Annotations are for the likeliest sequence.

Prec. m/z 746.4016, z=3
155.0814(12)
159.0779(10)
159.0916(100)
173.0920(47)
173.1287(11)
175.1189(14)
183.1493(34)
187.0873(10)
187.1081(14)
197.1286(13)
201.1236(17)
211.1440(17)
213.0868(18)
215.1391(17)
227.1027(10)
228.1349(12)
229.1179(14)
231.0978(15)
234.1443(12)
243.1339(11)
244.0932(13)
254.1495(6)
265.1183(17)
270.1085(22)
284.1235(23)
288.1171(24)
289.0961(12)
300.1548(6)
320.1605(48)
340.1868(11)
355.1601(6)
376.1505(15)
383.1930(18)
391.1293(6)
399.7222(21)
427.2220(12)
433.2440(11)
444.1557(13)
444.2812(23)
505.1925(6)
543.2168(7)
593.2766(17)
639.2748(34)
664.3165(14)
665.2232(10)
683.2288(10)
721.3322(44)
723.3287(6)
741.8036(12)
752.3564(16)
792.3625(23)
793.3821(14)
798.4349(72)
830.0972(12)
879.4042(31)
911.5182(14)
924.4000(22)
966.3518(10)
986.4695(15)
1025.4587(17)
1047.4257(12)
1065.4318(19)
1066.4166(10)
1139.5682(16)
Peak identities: 234.1443 y2 +SK, 444.2812 y4 +PI, 798.4349 y7 +PEQ, 399.7222 y7++, 911.5182 y8 +I, 300.1548 b3 +EAV, 986.4695 b9, 173.0920 a2
Best hit: EAVEDISLELNIIPEQPISK (prob. 90%)
Chemical formula: C99H165N23O35
Calculated monoisotopic mass: 2236.1838 Da
Precursor error: -0.4 ppm
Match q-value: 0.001
Species: Giardia intestinalis
Observed mass: 2236.183 Da

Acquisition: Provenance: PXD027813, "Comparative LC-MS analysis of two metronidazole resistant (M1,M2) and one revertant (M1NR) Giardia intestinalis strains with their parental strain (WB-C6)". The specimen is from Giardia lamblia ATCC 50803. Conditions of this sample: material: trophozoite cells; medium: TYI-S-33; strain: WB-C6; genotype: parental, metronidazole sensitive. Proteins were proteolysed with trypsin. Measured on Q Exactive Plus (HCD).